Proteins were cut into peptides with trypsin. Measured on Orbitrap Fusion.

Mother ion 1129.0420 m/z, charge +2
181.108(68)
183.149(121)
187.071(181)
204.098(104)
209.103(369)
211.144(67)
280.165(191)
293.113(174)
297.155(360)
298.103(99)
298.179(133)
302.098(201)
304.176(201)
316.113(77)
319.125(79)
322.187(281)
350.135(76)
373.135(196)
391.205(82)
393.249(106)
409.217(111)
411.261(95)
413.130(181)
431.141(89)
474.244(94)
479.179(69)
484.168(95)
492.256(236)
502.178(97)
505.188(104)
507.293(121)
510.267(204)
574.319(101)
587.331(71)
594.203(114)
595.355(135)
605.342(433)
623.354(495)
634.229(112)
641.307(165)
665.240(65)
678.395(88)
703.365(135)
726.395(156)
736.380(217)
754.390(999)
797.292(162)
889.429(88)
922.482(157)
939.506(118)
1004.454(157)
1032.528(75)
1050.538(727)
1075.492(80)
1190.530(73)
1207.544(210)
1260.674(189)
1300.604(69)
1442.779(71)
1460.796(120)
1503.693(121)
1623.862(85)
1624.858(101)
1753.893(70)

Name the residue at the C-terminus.
Asparagine (N)

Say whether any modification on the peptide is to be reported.
Modifications to report: none.

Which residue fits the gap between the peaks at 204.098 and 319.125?
Peak-to-peak difference 115.027; matches aspartate (D), residue mass 115.027.

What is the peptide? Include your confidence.
HAISTIMPAQPISLYEGEDAN, probability 0.99

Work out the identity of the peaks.
a_2 181.108; int PI-CO 183.149; y_2-NH3 187.071; y_2 204.098; b_2 209.103; int PI 211.144; int YE 293.113; int PAQ 297.155; int EGE-H2O 298.103; y_3-NH3 302.098; b_3-H2O 304.176; int EGE 316.113; y_3 319.125; b_3 322.187; int YEG 350.135; int GEDA 373.135; b_4-H2O 391.205; b_4 409.217; int PISL 411.261; y_4-NH3 431.141; int YEGE 479.179; b_5-H2O 492.256; y_5 505.188; int PAQPI 507.293; b_5 510.267; int PISLY 574.319; a_6 595.355; b_6-H2O 605.342; b_6 623.354; y_6 634.229; int PISLYE 703.365; a_7 726.395; b_7-H2O 736.380; b_7 754.390; y_7 797.292; b_9 922.482; b_10-H2O 1032.528; b_10 1050.538; y_11-NH3 1190.530; y_11 1207.544; b_12 1260.674; b_14-H2O 1442.779; b_14 1460.796; y_14 1503.693; b_15 1623.862; b_15 isotope 1624.858

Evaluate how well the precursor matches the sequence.
m/z (calc) = 1129.0439; error = -1.7 ppm.